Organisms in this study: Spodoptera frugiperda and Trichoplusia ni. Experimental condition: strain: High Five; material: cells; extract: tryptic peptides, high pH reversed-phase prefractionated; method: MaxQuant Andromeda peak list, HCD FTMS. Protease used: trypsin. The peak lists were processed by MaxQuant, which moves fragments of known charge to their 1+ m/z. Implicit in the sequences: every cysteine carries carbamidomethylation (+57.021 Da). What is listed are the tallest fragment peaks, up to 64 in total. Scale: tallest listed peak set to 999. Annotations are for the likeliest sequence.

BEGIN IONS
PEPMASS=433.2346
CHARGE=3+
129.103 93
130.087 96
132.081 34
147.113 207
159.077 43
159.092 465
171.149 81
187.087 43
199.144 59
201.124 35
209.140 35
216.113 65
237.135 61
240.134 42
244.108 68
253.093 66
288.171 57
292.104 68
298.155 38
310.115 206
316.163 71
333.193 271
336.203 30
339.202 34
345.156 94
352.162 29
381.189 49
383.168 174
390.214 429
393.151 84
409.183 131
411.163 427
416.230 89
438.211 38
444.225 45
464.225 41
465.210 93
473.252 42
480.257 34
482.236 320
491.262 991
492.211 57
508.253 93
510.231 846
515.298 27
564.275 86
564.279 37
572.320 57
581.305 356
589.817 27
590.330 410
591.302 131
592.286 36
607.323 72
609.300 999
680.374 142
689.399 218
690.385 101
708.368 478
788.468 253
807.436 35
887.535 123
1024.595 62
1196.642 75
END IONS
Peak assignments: 147.113 -> y1 +K; 333.193 -> y2 +W; 390.214 -> y3 +G; 491.262 -> y4 +T; 590.330 -> y5 +V; 689.399 -> y6 +V; 788.468 -> y7 +V; 887.535 -> y8 +V; 1024.595 -> y9 +H; 1196.642 -> y11 +GD; 159.077 -> b2 +TG; 411.163 -> b4 +DH; 510.231 -> b5 +V; 609.300 -> b6 +V; 708.368 -> b7 +V; 807.436 -> b8 +V; 129.103 -> y1-H2O; 130.087 -> y1-NH3; 316.163 -> y2-NH3; 473.252 -> y4-H2O; 572.320 -> y5-H2O; 589.817 -> y11-H2O²⁺; 393.151 -> b4-H2O; 383.168 -> a4; 482.236 -> a5; 581.305 -> a6; 680.374 -> a7; 171.149 -> int VV-CO; 199.144 -> int VV; 201.124 -> int VT; 209.140 -> int HV-CO; 216.113 -> int GW-CO; 237.135 -> int HV; 244.108 -> int GW; 253.093 -> int DH; 310.115 -> int GDH; 336.203 -> int HVV; 345.156 -> int TGW; 352.162 -> int DHV; 409.183 -> int GDHV; 444.225 -> int VTGW; 159.092 -> W immonium
Best hit: TGDHVVVVTGWK [0.99]
Mods: none
Calculated monoisotopic mass: 1296.6826 Da
Mass error: -0.5 ppm
Explained intensity: 87%
Bond coverage: 11 of 11
Protein match: Pyruvate kinase (LOC113500423, A0A7E5W8P4)
Location: 510-521
Precursor neutral mass: 1296.682 Da